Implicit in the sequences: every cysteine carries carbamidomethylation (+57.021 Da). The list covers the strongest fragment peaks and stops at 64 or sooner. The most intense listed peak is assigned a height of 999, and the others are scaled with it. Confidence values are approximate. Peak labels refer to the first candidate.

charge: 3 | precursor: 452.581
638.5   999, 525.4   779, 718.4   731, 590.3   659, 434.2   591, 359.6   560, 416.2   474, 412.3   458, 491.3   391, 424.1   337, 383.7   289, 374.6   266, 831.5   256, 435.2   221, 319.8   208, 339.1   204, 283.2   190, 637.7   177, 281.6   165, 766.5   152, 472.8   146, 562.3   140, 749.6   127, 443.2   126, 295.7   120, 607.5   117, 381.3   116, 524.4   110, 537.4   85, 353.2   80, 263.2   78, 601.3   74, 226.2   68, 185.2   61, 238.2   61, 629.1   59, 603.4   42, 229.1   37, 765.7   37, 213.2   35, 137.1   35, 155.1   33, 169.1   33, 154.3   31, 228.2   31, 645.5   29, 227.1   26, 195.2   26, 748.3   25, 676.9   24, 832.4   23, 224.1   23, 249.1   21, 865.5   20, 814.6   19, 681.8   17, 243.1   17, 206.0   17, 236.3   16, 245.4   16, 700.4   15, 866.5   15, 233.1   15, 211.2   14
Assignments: y1 = 155.1; y2 = 226.2; y3 = 283.2; y4 = 412.3; y5 = 525.4; y5++ = 263.2; y6 = 638.5; y6++ = 319.8; y7 = 766.5; y7++ = 383.7; y11++ = 629.1; b2 = 229.1; b4 = 491.3; b5 = 590.3; b5++ = 295.7; b6 = 718.4; b6++ = 359.6; b7 = 831.5; b7++ = 416.2; b8++ = 472.8; b9++ = 537.4; b11++ = 601.3; y1-H2O = 137.1; a5 = 562.3; b7 iso1 = 832.4
Ranked matches:
  VEDFVQLLEGAK[+8.0142]: 99%
Calculated mass: 1354.7224 Da
Cleavages seen: 10 of 11
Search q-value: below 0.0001
Protein: Triosephosphate isomerase (tpiA, A6QF83)
Species: Staphylococcus aureus
Observed mass: 1354.721 Da

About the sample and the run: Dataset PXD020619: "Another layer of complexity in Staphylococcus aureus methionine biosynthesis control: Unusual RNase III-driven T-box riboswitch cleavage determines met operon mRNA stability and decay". organism=Staphylococcus aureus subsp. aureus str. Newman. Sample conditions: strain: Newman; material: cells; medium: chemically defined medium without methionine; treatment: methionine addition after methionine deprivation; dose: 10 mM methionine. Protein cleavage by trypsin. The fragment scans are low resolution (about ±0.5 m/z).